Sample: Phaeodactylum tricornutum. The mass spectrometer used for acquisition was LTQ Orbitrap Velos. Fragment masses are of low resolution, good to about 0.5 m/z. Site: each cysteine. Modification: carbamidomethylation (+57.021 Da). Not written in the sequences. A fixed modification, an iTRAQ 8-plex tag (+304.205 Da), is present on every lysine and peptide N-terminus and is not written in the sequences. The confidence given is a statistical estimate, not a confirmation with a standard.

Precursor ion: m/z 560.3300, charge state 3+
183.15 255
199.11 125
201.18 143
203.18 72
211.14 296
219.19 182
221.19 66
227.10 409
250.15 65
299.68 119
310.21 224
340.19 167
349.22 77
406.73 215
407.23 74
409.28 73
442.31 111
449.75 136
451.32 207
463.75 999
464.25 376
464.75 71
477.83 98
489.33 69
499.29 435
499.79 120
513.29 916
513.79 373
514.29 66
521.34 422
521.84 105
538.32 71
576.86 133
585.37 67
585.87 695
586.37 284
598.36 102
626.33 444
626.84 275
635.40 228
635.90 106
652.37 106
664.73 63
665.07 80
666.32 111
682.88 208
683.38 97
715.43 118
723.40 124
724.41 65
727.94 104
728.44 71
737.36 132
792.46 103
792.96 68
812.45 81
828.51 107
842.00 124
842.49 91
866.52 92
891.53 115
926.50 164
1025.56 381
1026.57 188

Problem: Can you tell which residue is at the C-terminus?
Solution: Lysine, written K.

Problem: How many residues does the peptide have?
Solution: 9 residues long.

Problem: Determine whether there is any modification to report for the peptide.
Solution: No.

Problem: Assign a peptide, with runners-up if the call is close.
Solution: FGESSIRFK
Confidence: 98%

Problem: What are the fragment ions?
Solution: 299.68 [y(2)++], 406.73 [b(5)++], 451.32 [y(1)+], 477.83 [y(5)++], 521.34 [y(6)++], 585.87 [y(7)++], 598.36 [y(2)+], 812.45 [b(5)+]